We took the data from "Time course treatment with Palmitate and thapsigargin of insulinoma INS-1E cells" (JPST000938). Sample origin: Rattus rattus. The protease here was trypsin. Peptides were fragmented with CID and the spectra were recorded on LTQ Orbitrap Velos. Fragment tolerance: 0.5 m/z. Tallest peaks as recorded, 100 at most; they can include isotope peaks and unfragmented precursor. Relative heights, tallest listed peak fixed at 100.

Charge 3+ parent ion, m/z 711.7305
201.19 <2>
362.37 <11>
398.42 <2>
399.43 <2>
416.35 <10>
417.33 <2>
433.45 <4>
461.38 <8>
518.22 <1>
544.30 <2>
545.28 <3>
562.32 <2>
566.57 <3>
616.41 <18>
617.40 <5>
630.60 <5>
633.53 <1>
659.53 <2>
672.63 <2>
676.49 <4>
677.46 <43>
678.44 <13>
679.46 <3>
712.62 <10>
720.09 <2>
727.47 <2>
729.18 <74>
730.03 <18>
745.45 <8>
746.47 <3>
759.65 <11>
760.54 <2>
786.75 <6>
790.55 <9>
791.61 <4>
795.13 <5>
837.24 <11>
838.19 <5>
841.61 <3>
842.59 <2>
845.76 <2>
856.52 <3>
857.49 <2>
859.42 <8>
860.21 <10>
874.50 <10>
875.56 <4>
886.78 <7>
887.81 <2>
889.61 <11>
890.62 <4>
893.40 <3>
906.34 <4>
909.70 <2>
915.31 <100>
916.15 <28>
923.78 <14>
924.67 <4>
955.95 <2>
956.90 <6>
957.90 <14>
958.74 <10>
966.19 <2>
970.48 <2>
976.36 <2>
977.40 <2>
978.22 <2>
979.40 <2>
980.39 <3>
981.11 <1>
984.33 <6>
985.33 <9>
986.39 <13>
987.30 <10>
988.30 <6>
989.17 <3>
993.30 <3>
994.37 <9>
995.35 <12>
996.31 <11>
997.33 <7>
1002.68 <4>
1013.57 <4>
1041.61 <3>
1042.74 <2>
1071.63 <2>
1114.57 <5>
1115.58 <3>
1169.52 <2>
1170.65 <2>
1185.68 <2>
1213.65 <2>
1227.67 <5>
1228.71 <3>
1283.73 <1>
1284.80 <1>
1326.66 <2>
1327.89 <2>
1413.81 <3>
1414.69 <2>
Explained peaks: 416.35 y3 +QIR; 545.28 y4 +E; 616.41 y5 +A; 745.45 y6 +E; 874.50 y7 +E; 566.57 y9 2+ +TR; 672.63 y11 2+ +VI; 729.18 y12 2+ +I; 837.24 y14 2+ +TD; 886.78 y15 2+ +V; 362.37 b1 +[iTRAQ8plex]-G; 461.38 b2 +V; 562.32 b3 +T; 677.46 b4 +D; 790.55 b5 +I; 889.61 b6 +V; 1002.68 b7 +I; 630.60 b9 2+ +TR; 759.65 b11 2+ +EE; 795.13 b12 2+ +A; 859.42 b13 2+ +E; 923.78 b14 2+ +Q; 398.42 y3-H2O; 727.47 y6-H2O; 856.52 y7-H2O; 1013.57 y8-NH3; 1227.67 y10-NH3; 659.53 b4-H2O; 433.45 a2; 417.33 y3 13C; 617.40 y5 13C; 678.44 b4 13C; 746.47 y6 13C; 791.61 b5 13C; 857.49 y7-H2O 13C; 875.56 y7 13C; 890.62 b6 13C; 1228.71 y10-NH3 13C
Peptide call: [iTRAQ8plex]-GVTDIVITREEAEQIR (99%)
Mods: an iTRAQ 8-plex tag on the N-terminus
Chemical formula: C84[13C]7H157N26[15N]O31
Calculated mass: 2132.1744 Da
Error: -2.2 ppm
Intensity explained: 46%
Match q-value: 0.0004
Protein: 2-oxoglutarate and iron-dependent oxygenase domain-containing protein 3 (Ogfod3, Q5M843)
Measured neutral mass: 2132.170 Da